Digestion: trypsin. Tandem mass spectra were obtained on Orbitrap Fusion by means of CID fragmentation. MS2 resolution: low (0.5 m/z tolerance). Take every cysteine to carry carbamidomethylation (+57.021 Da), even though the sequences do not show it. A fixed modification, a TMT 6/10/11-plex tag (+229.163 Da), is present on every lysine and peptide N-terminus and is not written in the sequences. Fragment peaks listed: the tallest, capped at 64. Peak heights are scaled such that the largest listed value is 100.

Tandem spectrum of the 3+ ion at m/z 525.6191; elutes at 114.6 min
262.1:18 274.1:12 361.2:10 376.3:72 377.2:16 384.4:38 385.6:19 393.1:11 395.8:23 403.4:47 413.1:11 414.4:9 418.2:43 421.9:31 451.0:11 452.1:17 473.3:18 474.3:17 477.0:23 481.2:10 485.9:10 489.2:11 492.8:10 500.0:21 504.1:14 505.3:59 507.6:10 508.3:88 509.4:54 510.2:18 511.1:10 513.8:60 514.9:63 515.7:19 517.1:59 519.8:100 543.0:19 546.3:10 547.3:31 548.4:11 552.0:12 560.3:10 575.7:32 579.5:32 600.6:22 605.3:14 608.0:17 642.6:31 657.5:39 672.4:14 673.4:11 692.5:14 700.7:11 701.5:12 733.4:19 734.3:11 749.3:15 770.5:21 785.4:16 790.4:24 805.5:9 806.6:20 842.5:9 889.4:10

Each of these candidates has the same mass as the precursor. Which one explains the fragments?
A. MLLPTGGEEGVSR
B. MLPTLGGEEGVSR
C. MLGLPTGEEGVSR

Option B. b and y ions matched: 12 for A, 14 for B and 9 for C.

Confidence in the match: 0.99
Ion assignments:
- 262.1: y2 +SR
- 418.2: y4 +GV
- 547.3: y5 +E
- 733.4: y7 +GE
- 790.4: y8 +G
- 395.8: y8++
- 672.4: b4
- 785.4: b5 +L
- 842.5: b6 +G
- 421.9: b6++
- 514.9: b8++ +GE
- 579.5: b9++ +E
- 657.5: b11++ +GV
- 361.2: y3 or b1
- 608.0: y12++ or b10++
- 519.8: parent-H2O+++
- 548.4: y5 M+1
- 734.3: y7 M+1